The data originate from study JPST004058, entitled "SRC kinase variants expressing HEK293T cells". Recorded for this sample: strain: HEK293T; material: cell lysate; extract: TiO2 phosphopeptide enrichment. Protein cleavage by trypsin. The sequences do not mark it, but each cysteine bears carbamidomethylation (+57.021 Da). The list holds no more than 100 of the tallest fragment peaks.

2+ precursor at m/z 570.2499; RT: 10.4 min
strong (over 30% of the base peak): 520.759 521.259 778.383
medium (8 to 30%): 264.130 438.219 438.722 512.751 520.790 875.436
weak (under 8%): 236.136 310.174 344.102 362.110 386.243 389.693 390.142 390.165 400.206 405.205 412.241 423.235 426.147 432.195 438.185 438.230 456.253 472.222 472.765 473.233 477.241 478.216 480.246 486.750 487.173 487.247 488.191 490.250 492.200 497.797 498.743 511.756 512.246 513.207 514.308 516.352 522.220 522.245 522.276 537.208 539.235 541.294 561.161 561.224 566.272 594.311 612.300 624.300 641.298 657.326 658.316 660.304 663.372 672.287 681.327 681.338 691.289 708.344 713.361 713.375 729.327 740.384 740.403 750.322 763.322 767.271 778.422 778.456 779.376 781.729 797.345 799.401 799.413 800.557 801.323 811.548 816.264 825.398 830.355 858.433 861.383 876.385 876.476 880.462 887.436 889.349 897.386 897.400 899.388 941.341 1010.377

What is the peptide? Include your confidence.
* S[+79.9663]PPPGPDGHAK | 0.99

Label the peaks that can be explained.
y5^2 at 264.130; y6 at 624.300; y7 at 681.327; y8 at 778.383; y8^2 at 389.693; y9 at 875.436; y9^2 at 438.219; y10^2 at 486.750; b3 at 362.110; b3-H2O at 344.102; b8-H2O at 767.271; b10-H2O^2 at 488.191; p-H3PO4^2 at 521.259